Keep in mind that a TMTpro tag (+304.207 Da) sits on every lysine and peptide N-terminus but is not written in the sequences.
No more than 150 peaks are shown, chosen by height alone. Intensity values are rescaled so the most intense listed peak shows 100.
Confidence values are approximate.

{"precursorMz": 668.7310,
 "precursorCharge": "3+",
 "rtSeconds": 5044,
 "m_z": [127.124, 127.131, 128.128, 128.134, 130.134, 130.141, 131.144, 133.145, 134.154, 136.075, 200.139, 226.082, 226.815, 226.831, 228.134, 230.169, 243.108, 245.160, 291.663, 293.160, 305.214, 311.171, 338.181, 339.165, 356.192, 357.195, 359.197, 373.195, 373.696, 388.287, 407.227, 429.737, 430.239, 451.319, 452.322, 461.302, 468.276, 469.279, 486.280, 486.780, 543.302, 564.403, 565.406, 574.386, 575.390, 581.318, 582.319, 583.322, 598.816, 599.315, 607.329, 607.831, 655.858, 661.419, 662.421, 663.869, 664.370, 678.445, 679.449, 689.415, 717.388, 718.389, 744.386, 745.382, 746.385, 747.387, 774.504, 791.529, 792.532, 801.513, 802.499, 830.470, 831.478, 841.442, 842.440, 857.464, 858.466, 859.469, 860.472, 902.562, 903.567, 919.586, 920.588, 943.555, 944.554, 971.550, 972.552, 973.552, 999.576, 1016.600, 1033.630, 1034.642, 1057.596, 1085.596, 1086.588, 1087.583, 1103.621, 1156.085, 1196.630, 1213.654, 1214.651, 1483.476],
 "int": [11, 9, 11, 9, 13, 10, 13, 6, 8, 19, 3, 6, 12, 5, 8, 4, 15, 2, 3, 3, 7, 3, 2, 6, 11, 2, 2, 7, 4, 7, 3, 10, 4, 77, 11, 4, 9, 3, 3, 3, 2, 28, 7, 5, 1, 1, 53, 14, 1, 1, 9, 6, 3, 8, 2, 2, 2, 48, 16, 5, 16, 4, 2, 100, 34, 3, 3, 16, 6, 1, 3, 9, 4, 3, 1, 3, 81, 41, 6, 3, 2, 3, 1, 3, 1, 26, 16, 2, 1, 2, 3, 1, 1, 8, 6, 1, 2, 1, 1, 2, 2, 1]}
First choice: YNYLINQLNIK
How sure: confident
PTMs: only the fixed ones | Elemental formula: C81[13C]14H152N18[15N]4O24 | Theoretical neutral mass: 2003.1701 Da | Matched intensity: 85% | Bond coverage: 10 of 10 | Measured neutral mass: 2003.171 Da
Peak annotations: {"127.124": "tag reporter", "127.131": "tag reporter", "128.128": "tag reporter", "128.134": "tag reporter", "130.134": "tag reporter", "130.141": "tag reporter", "131.144": "tag reporter", "133.145": "tag reporter", "134.154": "tag reporter", "136.075": "imm(Y)", "200.139": "int. IN-CO", "228.134": "int. IN", "243.108": "int. NQ", "305.214": "cleaved tag", "356.192": "int. INQ", "357.195": "int. INQ M+1", "451.319": "y1", "452.322": "y1 M+1", "468.276": "b1", "469.279": "int. LINQ", "564.403": "y2", "565.406": "y2 M+1", "582.319": "b2", "583.322": "b2 M+1", "661.419": "y3-NH3", "662.421": "y3-NH3 M+1", "678.445": "y3", "679.449": "y3 M+1", "717.388": "a3", "718.389": "a3 M+1", "745.382": "b3", "746.385": "b3 M+1", "747.387": "b3 M+2", "774.504": "y4-NH3", "791.529": "y4", "792.532": "y4 M+1", "830.470": "a4", "831.478": "a4 M+1", "841.442": "b4-NH3", "842.440": "b4-NH3 M+1", "858.466": "b4", "859.469": "b4 M+1", "860.472": "b4 M+2", "902.562": "y5-NH3", "903.567": "y5-NH3 M+1", "919.586": "y5", "920.588": "y5 M+1", "943.555": "a5", "944.554": "a5 M+1", "971.550": "b5", "972.552": "b5 M+1", "973.552": "b5 M+2", "1016.600": "y6-NH3", "1033.630": "y6", "1057.596": "a6", "1085.596": "b6", "1196.630": "b7-NH3", "1213.654": "b7", "1214.651": "b7 M+1"}

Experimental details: Proteins were subjected to digestion with trypsin. Instrument for these spectra: Orbitrap Fusion Lumos.